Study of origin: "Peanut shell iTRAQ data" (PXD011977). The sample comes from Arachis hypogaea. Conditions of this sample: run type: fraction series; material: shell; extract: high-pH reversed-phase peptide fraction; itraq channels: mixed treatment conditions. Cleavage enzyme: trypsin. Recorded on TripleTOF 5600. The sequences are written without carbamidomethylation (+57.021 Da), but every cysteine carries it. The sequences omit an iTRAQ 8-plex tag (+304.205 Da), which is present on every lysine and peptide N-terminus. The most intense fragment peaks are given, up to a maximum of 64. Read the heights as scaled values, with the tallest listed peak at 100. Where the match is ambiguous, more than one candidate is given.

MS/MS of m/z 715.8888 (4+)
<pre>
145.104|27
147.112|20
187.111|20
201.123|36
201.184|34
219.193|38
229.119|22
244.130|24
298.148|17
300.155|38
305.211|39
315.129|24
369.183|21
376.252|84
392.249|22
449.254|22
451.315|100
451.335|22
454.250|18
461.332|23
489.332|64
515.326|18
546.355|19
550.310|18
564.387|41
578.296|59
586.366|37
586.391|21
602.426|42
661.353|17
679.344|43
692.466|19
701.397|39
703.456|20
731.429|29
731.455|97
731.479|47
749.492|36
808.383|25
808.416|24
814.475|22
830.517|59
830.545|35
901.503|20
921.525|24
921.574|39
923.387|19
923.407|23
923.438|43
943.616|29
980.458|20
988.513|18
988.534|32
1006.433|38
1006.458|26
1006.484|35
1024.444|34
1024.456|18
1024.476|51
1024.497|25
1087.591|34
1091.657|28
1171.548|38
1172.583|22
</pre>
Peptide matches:
1) ALIEVIAQDAMASGVVSSIDALNLR | 0.99
Elemental formula: C117[13C]7H214N33[15N]O40S | Calculated monoisotopic mass: 2859.5682 Da | Share of listed intensity explained: 35% | Cleavages seen: 13 of 24 | Precursor neutral mass: 2859.526 Da
Ion assignments:
* 244.130 = SGV internal
* 300.155 = IDA internal
* 305.211 = cleaved tag
* 315.129 = AQD internal
* 376.252 = b1
* 461.332 = a2
* 489.332 = b2
* 515.326 = y4
* 586.366 = y5
* 602.426 = b3
* 701.397 = y6
* 731.455 = b4
* 814.475 = y7
* 830.517 = b5
* 901.503 = y8
* 943.616 = b6
* 988.534 = y9
* 1087.591 = y10